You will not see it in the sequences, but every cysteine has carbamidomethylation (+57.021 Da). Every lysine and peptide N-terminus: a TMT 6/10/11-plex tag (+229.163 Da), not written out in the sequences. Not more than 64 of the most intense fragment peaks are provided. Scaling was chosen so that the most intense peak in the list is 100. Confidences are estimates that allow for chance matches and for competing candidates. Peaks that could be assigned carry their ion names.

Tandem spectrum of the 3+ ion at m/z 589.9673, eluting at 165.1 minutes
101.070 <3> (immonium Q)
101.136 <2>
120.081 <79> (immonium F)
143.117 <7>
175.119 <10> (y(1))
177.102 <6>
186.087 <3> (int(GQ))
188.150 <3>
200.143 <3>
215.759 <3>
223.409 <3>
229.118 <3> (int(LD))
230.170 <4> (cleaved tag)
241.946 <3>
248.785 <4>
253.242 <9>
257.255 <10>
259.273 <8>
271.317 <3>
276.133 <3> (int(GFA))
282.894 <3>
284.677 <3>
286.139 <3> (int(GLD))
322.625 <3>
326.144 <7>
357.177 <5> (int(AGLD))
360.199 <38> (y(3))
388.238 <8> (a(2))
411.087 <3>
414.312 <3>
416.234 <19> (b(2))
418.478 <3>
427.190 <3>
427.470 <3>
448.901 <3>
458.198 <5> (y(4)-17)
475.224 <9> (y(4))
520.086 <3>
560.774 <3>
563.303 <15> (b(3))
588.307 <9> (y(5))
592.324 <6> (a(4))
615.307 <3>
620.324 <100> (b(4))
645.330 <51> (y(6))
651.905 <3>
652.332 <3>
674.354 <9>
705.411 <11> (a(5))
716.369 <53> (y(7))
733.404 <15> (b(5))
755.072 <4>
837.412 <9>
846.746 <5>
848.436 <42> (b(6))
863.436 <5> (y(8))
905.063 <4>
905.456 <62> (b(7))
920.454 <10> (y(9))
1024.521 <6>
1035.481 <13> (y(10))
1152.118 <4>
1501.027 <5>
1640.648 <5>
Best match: GEFGLDGFAGLDGQR
P(correct): 0.99
Chemical formula: C75[13C]4H119N20[15N]O25; Monoisotopic mass: 1766.8791 Da; Error: +0.6 ppm; Intensity explained: 78%; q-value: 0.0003; Observed mass: 1766.880 Da

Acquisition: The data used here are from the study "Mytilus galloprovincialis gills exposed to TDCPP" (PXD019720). This sample is of Mytilus galloprovincialis origin. The sample: run type: fraction series; material: gills; mixed conditions: control, solvent control (acetone) and TDCPP 10 µg/L at 7 and 28 days; extract: high pH reversed-phase peptide fraction; fraction: fraction 4. Proteolytic enzyme: trypsin. Which instrument? LTQ Orbitrap Elite.